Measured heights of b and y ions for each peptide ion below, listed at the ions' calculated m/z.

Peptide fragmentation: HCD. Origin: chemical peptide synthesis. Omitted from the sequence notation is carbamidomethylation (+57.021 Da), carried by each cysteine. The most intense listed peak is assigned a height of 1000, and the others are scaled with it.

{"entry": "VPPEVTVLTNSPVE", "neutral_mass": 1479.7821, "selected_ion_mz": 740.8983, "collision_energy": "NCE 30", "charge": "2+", "x": [148.060, 197.128, 247.129, 344.182, 423.224, 431.214, 522.292, 545.257, 623.340, 646.304, 722.408, 759.388, 835.492, 936.540, 959.504, 1050.583, 1137.615], "RelativeIntensity": [180, 590, 120, 1000, 290, 230, 100, 40, 200, 50, 260, 50, 290, 60, 10, 60, 170], "label": ["y1", "b2", "y2", "y3", "b4", "y4", "b5", "y5", "b6", "y6", "b7", "y7", "b8", "b9", "y9", "b10", "b11"]}

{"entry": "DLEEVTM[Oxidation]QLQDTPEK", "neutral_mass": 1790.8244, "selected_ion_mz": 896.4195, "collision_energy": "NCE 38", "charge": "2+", "x": [147.113, 229.118, 276.155, 358.161, 373.208, 474.256, 487.203, 586.272, 589.283, 717.341, 830.425, 834.355, 958.484, 1105.519, 1206.567], "RelativeIntensity": [250, 860, 130, 470, 1000, 430, 210, 60, 200, 150, 170, 20, 80, 40, 80], "label": ["y1", "b2", "y2", "b3", "y3", "y4", "b4", "b5", "y5", "y6", "y7", "b7", "y8", "y9", "y10"]}

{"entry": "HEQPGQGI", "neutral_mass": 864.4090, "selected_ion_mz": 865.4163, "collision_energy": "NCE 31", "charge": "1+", "x": [267.109, 317.182, 374.203, 395.167, 471.256, 549.242, 599.315, 677.300, 734.322], "RelativeIntensity": [415, 61, 61, 708, 1000, 73, 195, 183, 98], "label": ["b2", "y3", "y4", "b3", "y5", "b5", "y6", "b6", "b7"]}

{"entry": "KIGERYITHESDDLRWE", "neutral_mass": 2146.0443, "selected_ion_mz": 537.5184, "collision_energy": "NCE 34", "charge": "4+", "x": [148.060, 242.186, 292.679, 334.140, 366.873, 409.888, 430.753, 438.898, 477.241, 481.277, 490.241, 515.583, 549.806, 573.941, 593.760, 603.325, 605.311, 614.328, 635.962, 644.284, 667.338, 673.657, 700.826, 715.357, 718.352, 772.871, 782.357, 829.413, 833.379, 920.411, 953.440, 961.547, 1049.453, 1186.512], "RelativeIntensity": [220, 30, 20, 130, 50, 70, 20, 30, 90, 100, 290, 60, 330, 30, 180, 1000, 80, 80, 700, 70, 40, 980, 30, 30, 420, 60, 20, 20, 320, 780, 30, 30, 270, 30], "label": ["y1", "b2", "b5²⁺", "y2", "b9³⁺", "b10³⁺", "b7²⁺", "b11³⁺", "b12³⁺", "b8²⁺", "y3", "b13³⁺", "b9²⁺", "y13³⁺", "y9²⁺", "y4", "b15³⁺", "b10²⁺", "y15³⁺", "y10²⁺", "b16³⁺", "y16³⁺", "y11²⁺", "b12²⁺", "y5", "b13²⁺", "y12²⁺", "b14²⁺", "y6", "y7", "y15²⁺", "b8", "y8", "y9"]}

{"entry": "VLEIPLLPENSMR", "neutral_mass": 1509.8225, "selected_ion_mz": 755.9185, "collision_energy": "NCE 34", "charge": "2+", "x": [175.119, 213.160, 342.202, 367.169, 423.711, 455.286, 507.234, 528.779, 665.423, 733.330, 846.414, 959.498, 1056.551, 1169.635, 1298.677], "RelativeIntensity": [100, 470, 400, 20, 10, 20, 40, 30, 10, 340, 80, 50, 1000, 50, 50], "label": ["y1", "b2", "b3", "y6²⁺", "y7²⁺", "b4", "y4", "y9²⁺", "b6", "y6", "y7", "y8", "y9", "y10", "y11"]}